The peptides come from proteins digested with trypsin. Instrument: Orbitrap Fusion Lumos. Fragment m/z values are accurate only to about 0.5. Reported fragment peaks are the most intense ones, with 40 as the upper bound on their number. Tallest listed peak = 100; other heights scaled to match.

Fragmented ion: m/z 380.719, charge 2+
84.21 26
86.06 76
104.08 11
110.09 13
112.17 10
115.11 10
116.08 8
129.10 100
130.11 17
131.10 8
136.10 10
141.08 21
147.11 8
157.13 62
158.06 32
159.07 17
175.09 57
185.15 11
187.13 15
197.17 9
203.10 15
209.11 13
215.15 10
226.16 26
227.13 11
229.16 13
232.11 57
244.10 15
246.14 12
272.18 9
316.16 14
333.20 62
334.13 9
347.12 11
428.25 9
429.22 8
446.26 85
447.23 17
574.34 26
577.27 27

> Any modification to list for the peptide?
Nope.

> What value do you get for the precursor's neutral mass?
It comes to 759.423 Da, via (m/z − 1.00728) × 2.

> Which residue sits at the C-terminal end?
Arginine, symbol R.

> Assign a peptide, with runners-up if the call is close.
ADKISAR
Confidence: 0.99

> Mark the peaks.
175.09 = y1; 246.14 = y2; 333.20 = y3; 446.26 = y4; 574.34 = y5; 187.13 = b2; 428.25 = b4; 157.13 = y1-H2O; 229.16 = y2-NH3; 316.16 = y3-NH3; 86.06 = Imm-L/I; 447.23 = y4 iso1

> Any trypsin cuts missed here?
1, on the C-terminal side of K3.

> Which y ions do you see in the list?
y1, y2, y3, y4 and y5.